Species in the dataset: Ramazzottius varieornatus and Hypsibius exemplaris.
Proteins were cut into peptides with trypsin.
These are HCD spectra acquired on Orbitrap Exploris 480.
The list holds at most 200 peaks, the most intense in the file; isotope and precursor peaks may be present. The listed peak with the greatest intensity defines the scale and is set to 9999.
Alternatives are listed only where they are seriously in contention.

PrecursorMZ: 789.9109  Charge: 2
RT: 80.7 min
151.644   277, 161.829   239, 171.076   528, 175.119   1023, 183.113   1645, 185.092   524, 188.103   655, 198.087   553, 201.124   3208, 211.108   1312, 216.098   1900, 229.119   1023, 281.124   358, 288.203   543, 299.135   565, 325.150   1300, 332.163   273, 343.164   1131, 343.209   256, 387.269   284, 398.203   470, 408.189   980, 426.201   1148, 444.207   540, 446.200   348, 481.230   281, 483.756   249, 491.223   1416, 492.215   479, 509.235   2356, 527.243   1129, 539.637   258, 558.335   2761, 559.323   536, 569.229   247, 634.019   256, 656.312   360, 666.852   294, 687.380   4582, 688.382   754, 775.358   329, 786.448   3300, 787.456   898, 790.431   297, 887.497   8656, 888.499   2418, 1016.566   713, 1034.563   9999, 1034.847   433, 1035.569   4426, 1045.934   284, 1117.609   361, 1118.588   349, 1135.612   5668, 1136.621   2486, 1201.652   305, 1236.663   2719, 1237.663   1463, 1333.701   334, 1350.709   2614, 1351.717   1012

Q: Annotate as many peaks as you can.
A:
  175.12 y1 +R
  288.20 y2 +L
  387.27 y3 +V
  558.34 y5 +GN
  687.38 y6 +E
  786.45 y7 +V
  887.50 y8 +T
  1034.56 y9 +F
  1135.61 y10 +T
  1236.66 y11 +T
  1350.71 y12 +N
  229.12 b2 +EV
  343.16 b3 +N
  444.21 b4 +T
  1117.61 y10-H2O
  1118.59 y10-NH3
  666.85 y12-H2O++
  211.11 b2-H2O
  325.15 b3-H2O
  426.20 b4-H2O
  527.24 b5-H2O
  775.36 b7-H2O
  201.12 a2
  188.10 internal-NT-CO
  198.09 internal-NT-H2O
  216.10 internal-NT
  688.38 y6 isotope
  787.46 y7 isotope
  888.50 y8 isotope
  1035.57 y9 isotope
  1136.62 y10 isotope
  1237.66 y11 isotope
  1351.72 y12 isotope

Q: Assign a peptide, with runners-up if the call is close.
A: EVNTTFTVEGNVLR
Conf.: 99%

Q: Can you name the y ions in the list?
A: y1, y2, y3, y5, y6, y7, y8, y9, y10, y11 and y12.

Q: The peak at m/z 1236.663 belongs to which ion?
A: The identity of the m/z 1236.663 peak is y11: the last 11 residues (TTFTVEGNVLR), charge 1+.